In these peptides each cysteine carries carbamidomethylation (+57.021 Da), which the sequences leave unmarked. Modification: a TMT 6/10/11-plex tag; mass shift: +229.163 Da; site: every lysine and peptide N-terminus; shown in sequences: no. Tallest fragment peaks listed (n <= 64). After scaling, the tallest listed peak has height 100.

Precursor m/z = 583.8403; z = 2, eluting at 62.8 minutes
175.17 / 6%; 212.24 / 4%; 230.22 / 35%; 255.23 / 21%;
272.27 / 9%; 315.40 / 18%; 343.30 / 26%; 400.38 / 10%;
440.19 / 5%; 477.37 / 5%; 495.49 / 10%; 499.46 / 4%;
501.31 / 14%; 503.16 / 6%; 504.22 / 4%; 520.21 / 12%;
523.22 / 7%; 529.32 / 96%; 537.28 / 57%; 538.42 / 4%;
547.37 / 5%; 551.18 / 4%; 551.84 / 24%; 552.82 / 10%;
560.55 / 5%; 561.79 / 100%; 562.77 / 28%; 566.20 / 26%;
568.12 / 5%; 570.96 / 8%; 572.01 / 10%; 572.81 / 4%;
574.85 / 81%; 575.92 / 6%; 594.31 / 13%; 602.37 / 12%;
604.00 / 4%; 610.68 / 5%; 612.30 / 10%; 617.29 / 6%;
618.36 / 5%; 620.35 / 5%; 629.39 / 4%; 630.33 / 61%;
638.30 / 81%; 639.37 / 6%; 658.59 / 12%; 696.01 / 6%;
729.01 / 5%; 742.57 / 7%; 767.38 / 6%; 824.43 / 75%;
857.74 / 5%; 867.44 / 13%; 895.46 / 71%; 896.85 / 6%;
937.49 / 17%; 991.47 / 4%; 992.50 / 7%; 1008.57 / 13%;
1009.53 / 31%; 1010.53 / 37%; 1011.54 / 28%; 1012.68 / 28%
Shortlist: {"LGETPPAPR": "99%"}
Mods: only the fixed ones | Precursor mass error: +0.2 ppm | Matched intensity: 53% | Organism: Paratrimastix pyriformis | Measured neutral mass: 1165.666 Da | Order not shown by the fragments: P6-A7
Ions assigned:
529.32  b3
574.85  p-H2O^2
638.30  y6
824.43  y8
895.46  b7
630.33  b4
537.28  y5
343.30  b1 or y3
501.31  a3
867.44  a7
520.21  y5-NH3
602.37  a4
400.38  b2
612.30  b4-H2O
272.27  y2
992.50  b8
175.17  y1
639.37  y6+i
767.38  y7
440.19  y4
620.35  y6-H2O
538.42  y5+i

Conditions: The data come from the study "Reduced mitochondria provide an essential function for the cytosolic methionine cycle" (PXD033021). Sample organism: Paratrimastix pyriformis. Recorded for this sample: material: cells; tmt channels: differential centrifugation subcellular fractions (LOPIT). Proteins were subjected to digestion with trypsin. Fragmentation by CID; spectra measured on Orbitrap Fusion. Fragments were measured at unit resolution, so match them within 0.5 m/z.